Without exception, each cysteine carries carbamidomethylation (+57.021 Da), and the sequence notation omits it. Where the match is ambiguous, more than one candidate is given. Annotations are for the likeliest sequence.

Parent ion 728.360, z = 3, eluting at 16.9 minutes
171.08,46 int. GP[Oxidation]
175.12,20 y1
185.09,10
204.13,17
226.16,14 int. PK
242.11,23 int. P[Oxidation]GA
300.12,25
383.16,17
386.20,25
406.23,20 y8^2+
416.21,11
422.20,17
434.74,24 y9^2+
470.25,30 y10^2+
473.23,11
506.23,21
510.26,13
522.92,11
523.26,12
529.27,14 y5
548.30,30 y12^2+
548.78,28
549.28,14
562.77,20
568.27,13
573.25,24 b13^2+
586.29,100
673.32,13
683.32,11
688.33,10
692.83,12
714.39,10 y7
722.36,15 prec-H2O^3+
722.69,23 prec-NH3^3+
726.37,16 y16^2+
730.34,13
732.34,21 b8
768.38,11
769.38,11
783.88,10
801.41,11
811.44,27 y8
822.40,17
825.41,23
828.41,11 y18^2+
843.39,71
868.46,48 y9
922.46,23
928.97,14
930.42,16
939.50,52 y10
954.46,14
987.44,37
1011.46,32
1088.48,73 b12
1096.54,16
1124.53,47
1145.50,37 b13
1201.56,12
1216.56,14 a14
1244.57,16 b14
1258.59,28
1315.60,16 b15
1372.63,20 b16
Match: GGP[Oxidation]GSRGFP[Oxidation]GADGVAGPKGPAGER
Assignment confidence: 35%
Alternatives: -

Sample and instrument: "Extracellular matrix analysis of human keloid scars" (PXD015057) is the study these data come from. Derived from Homo sapiens. Recorded for this sample: material: dermis (de-epithelialized skin); extract: 4 M guanidine hydrochloride (integral ECM fraction). Protein digestion was performed with trypsin. Acquired on Q Exactive.